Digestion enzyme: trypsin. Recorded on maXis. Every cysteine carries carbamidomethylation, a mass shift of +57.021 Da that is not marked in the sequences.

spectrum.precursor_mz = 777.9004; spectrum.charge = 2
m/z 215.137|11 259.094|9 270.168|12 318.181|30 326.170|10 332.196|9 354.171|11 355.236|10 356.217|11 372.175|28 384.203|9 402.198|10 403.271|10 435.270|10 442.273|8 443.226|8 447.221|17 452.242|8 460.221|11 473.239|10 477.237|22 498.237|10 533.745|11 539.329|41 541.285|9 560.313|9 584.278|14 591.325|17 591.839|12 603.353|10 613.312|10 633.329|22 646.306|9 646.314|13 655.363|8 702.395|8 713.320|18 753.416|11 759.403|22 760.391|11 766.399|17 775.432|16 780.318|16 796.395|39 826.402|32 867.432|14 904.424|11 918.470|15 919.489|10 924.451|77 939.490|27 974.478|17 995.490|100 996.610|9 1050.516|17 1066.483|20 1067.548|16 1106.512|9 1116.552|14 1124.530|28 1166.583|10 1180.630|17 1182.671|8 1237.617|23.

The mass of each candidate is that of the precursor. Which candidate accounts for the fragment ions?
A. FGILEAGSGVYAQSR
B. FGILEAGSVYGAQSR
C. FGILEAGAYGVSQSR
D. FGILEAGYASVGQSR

C (FGILEAGAYGVSQSR). b and y ions matched in the spectrum: 7 for A, 7 for B, 11 for C and 8 for D.

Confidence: 99%
Ions assigned: b3 (318.18), internal-ILE (356.22), internal-VSQS (402.20), y4 (477.24), b5 (560.31), y6 (633.33), b8 (759.40), y7 (796.40), y8 (867.43), y9 (924.45), y10 (995.49), y11-H2O (1106.51), y11 (1124.53), y12 (1237.62)